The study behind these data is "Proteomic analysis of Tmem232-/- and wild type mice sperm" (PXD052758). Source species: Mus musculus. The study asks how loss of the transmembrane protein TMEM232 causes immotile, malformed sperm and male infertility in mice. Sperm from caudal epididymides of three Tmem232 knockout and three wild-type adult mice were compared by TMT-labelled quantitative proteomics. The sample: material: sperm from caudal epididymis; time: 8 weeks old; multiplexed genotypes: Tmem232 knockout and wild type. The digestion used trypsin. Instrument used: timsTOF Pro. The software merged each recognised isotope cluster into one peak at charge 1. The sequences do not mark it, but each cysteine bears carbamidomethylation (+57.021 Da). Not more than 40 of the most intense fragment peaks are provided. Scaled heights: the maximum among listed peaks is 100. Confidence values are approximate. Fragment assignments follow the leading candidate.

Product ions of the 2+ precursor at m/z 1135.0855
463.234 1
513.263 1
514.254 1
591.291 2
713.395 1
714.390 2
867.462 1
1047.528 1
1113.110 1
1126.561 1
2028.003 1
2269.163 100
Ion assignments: y4 (463.234), b6 (513.263), y5 (591.291), b8 (713.395), b10-H2O (867.462), y9 (1047.528), precursor-NH3++ (1126.561), y19 (2028.003), precursor (2269.163)
Sequence: AVAAEALSTATHVQSQLQGMQK (very likely, 90%)
Modified residues: none
Elemental formula: C95H161N29O33S
Calculated monoisotopic mass: 2268.1532 Da
Intensity explained: 96%
Backbone bonds with an ion: 6 of 21
Protein match: Laminin subunit alpha-5 (Lama5, Q61001)
Residues: 2636-2657
Species: Mus musculus
Neutral mass: 2268.156 Da
Order not shown by the fragments: A1-A3, A4-A6, L7-S8, T9-V13, Q14-L17, G19-K22